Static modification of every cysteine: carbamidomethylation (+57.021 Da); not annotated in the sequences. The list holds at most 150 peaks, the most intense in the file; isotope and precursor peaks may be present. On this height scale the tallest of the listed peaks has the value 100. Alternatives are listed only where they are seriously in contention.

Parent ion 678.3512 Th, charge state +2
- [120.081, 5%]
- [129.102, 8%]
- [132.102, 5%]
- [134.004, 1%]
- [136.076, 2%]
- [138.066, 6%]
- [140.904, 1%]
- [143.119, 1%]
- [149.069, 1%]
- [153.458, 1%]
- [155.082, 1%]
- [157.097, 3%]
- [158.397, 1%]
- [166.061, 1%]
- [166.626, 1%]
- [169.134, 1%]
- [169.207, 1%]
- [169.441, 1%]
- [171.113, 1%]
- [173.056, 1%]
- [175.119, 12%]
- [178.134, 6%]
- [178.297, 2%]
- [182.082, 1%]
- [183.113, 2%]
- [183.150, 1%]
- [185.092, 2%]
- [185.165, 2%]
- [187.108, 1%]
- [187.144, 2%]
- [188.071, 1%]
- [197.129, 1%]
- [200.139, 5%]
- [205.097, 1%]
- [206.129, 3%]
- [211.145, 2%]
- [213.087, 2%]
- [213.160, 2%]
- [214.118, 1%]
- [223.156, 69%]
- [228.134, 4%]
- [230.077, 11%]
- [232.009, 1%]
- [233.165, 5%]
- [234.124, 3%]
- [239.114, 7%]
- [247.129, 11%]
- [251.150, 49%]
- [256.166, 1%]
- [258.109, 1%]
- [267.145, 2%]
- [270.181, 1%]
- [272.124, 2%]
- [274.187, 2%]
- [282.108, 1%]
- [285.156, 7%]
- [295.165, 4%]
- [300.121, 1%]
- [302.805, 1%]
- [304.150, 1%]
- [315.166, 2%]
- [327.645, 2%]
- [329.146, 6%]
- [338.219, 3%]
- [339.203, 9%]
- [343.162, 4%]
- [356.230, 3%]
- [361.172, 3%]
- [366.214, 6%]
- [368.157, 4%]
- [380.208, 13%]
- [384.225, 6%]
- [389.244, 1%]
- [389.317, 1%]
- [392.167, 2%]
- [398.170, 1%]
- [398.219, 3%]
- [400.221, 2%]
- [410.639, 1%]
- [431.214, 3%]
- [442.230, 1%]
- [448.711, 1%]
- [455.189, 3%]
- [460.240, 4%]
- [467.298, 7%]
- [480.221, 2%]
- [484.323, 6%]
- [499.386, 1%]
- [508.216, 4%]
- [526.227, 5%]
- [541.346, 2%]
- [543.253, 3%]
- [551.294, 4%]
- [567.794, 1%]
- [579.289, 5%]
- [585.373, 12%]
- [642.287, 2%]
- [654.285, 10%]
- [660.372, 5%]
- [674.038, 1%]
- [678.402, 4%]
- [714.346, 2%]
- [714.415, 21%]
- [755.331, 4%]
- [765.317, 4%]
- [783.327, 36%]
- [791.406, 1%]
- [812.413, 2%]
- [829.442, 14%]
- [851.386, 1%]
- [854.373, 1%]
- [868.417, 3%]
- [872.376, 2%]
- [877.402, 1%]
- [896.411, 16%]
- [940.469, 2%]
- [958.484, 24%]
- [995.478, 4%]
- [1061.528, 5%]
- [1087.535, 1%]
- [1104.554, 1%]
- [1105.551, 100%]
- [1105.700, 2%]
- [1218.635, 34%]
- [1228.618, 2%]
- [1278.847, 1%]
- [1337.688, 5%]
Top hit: HLFEDETPIVR, probability 99%
Molecular formula: C61H94N16O19
Precursor mass error: -0.2 ppm
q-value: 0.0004
From protein: Ribosome production factor 2 homolog (Y54E10A.10, Q9N3F0)
Protein positions: 67-77
Taxon: Caenorhabditis elegans
Observed mass: 1354.688 Da
Termini: one end was not made by the enzyme
Marked peaks: imm F 120.081 | y1 175.119 | int(PI-CO) 183.150 | int(IV-CO) 185.165 | int(PI) 211.145 | int(IV) 213.160 | a2 223.156 | b2 251.150 | y2 274.187 | b3-H2O 380.208 | b3 398.219 | y4-NH3 467.298 | y4 484.323 | y5 585.373 | b5 642.287 | y6 714.415 | y7-NH3 812.413 | y7 829.442 | b7-H2O 854.373 | b7 872.376 | y8-H2O 940.469 | y8 958.484 | y9-H2O 1087.535 | y9 1105.551 | y10 1218.635

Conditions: Sample origin: Caenorhabditis elegans. The sample: strain: syp-4::ha(ie29); gfp::cosa-1(meIs8); genotype: HA-tagged SYP-4, GFP-tagged COSA-1; material: meiotic nuclei from germline; time: young adult (48 hours after L1); medium: peptone-enriched nematode growth medium with E. coli OP50; treatment: bait: anti-HA antibody (SYP-4::HA); extract: anti-HA immunoprecipitation, in-gel digestion. Digestion was done with chymotrypsin.